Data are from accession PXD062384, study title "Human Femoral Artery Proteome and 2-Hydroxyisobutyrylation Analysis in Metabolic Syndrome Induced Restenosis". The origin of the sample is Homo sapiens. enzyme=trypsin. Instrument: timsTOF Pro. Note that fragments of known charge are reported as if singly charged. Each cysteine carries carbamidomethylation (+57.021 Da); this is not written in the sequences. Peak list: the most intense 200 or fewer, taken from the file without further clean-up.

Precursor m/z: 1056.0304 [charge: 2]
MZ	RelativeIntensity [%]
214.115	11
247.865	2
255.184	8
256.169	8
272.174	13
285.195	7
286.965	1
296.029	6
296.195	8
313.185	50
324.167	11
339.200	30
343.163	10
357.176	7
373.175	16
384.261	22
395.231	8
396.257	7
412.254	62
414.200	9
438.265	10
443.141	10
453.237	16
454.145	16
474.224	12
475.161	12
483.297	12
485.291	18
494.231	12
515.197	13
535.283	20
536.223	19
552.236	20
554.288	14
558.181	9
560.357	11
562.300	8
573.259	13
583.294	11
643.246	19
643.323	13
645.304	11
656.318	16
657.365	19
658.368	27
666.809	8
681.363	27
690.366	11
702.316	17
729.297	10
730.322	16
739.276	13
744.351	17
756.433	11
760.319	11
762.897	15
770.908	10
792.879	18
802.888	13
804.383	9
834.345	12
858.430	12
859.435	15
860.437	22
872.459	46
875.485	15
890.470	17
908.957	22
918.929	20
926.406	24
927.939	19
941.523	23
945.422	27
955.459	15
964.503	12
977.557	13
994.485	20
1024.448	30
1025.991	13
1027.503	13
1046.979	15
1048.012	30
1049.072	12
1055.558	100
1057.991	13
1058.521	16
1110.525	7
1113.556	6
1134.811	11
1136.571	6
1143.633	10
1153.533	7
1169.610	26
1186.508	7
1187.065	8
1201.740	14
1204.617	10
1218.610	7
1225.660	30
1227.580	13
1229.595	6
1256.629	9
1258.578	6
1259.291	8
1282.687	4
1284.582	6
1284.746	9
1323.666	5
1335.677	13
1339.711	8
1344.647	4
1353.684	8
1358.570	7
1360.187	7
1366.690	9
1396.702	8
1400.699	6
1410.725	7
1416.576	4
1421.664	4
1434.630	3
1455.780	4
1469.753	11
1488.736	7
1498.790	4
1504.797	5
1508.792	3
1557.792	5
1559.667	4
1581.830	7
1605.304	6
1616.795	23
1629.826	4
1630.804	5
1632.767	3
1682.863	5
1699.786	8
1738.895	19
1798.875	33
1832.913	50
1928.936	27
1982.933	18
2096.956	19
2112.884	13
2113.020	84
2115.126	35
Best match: NVVVACENGLPVHLDQSIF (prob. 70%)
Marked peaks: 412.254 b4 | 313.185 b3 | 1832.913 b17 | 1798.875 y16 | 1225.660 y11 | 1928.936 b18-NH3 | 926.406 b9-NH3 | 384.261 a4 | 859.435 y7 | 643.323 b6 | 964.503 b18-H2O^2 | 483.297 b5 | 214.115 b2 | 1699.786 y15 | 395.231 b4-NH3 | 1339.711 y12 | 285.195 a3